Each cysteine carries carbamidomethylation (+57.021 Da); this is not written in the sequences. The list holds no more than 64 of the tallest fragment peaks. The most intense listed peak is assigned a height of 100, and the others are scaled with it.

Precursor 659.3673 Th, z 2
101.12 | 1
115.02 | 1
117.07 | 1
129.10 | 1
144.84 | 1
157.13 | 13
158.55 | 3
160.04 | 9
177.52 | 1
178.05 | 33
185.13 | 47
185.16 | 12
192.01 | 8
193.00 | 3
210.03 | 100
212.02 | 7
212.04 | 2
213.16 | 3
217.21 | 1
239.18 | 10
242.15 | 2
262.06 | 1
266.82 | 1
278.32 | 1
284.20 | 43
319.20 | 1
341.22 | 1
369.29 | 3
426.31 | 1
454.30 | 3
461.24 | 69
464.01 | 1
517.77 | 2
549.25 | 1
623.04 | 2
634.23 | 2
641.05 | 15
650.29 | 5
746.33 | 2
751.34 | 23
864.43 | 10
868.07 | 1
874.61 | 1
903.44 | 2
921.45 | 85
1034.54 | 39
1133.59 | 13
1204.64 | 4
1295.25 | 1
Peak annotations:
| m/z | ion |
|---|---|
| 319.20 | y3+ |
| 549.25 | y5+ |
| 650.29 | y6+ |
| 751.34 | y7+ |
| 864.43 | y8+ |
| 921.45 | y9+ |
| 1034.54 | y10+ |
| 517.77 | y10++ |
| 1133.59 | y11+ |
| 1204.64 | y12+ |
| 185.13 | b2+ |
| 284.20 | b3+ |
| 454.30 | b5+ |
| 129.10 | y1-H2O+ |
| 903.44 | y9-H2O+ |
| 157.13 | a2+ |
| 426.31 | a5+ |
| 185.16 | int. VI-CO |
| 213.16 | int. VI |
| 341.22 | int. AVIG |
Peptide: IAVIGLTTDDTAK
Confidence: 99%
Modifications: none | Elemental formula: C57H100N14O21 | Theoretical neutral mass: 1316.7187 Da | Precursor mass error: +1.0 ppm | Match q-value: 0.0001 | Source protein: Protein UshA (ushA, P07024)

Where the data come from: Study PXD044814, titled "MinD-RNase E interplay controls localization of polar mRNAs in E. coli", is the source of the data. Sample: Escherichia coli. Recorded for this sample: strain: chi1488 (minicell-producing); material: minicells (cell poles); extract: anti-GFP pull-down of MS2-GFP-bound RNA, on-bead tryptic digest. The digest was prepared with trypsin. The measurements were made on Q Exactive Plus. Multiply charged fragments may be listed at their singly charged m/z, since the data were charge-deconvoluted.